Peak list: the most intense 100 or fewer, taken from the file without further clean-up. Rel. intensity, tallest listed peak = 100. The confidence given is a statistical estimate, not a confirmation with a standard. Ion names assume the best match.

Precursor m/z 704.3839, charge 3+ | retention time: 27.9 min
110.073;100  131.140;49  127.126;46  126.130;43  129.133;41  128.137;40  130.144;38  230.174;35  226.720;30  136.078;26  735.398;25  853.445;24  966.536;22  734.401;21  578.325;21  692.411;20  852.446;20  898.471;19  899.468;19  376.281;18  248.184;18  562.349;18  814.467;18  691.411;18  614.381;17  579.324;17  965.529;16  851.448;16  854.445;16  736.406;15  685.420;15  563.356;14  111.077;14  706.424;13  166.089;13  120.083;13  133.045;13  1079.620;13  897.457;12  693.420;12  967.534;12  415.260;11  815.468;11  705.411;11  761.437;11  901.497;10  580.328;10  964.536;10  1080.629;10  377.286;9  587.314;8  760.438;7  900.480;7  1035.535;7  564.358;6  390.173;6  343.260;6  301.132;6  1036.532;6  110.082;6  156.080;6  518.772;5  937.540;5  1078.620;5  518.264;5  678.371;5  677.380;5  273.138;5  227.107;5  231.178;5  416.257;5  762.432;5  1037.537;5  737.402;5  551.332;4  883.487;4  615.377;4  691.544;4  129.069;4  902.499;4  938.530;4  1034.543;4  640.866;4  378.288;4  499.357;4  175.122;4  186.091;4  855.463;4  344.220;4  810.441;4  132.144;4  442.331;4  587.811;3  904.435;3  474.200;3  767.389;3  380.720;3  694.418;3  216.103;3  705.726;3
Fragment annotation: y1 376.281, y3 562.349, y4 677.380, y5 734.401, y6 897.457, y7 1034.543, b1 344.220, b2 415.260, b3 578.325, b4 691.411, b5 851.448, b6 964.536, H immonium 110.073, C(cam) immonium 133.045, Y immonium 136.078, tag ion 230.174, reporter ion 126.130, reporter ion 127.126, reporter ion 128.137, reporter ion 129.133, reporter ion 130.144, reporter ion 131.140, H immonium+i 111.077, reporter ion+i 132.144, tag ion+i 231.178, y1+i 377.286, y1+2i 378.288, b2+i 416.257, y3+i 563.356, y3+2i 564.358, b3+i 579.324, b3+2i 580.328
Likeliest peptide: [TMT6plex]-NAYIC[Carbamidomethyl]LIHYGDGEK[TMT6plex] (99%)
PTMs: a TMT 6/10/11-plex tag on the N-terminus, carbamidomethylation on C5 and a TMT 6/10/11-plex tag on K14
Chemical formula: C89[13C]8H149N21[15N]2O27S
Calculated monoisotopic mass: 2110.0923 Da
Precursor error: +17.8 ppm
Share of listed intensity explained: 52%
Backbone bonds with an ion: 12 of 13
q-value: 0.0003
Neutral mass: 2110.130 Da

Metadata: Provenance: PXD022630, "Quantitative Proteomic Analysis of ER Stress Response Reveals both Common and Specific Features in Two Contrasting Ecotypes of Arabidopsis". The sample was obtained from Arabidopsis thaliana. Peptides were produced with trypsin as the protease. Fragmentation by HCD; spectra measured on Q Exactive.